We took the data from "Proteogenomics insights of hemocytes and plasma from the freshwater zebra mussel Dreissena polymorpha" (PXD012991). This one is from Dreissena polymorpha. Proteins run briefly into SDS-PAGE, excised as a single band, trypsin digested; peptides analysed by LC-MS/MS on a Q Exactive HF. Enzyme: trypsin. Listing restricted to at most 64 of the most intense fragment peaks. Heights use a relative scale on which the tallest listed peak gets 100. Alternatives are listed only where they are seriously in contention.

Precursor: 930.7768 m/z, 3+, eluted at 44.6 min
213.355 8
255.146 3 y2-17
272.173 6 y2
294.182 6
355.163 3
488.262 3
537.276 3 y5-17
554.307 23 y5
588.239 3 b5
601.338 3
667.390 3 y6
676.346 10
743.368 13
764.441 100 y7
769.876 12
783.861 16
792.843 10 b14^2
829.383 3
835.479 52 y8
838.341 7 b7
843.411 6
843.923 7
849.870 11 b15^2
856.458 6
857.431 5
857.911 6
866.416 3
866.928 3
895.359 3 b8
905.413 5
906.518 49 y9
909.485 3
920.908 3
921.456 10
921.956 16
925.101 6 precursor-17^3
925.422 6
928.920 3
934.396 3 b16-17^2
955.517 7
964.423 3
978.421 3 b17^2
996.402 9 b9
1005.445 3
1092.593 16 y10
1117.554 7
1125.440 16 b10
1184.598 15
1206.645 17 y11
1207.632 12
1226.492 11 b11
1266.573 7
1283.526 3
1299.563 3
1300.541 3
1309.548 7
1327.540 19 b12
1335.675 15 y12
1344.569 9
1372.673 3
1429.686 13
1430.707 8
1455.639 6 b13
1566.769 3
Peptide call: SDNDRYSGTETTKENWAAPLPANPR (near certain)
Molecular formula: C118H180N36O43
Precursor error: +2.9 ppm
Matched intensity: 60%
Backbone bonds with an ion: 16 of 24
Source protein: RNA helicase (DPMN_135998, A0A9D4JDD9)
Order not shown by the fragments: S1-R5, Y6-S7, P21-N23, P24-R25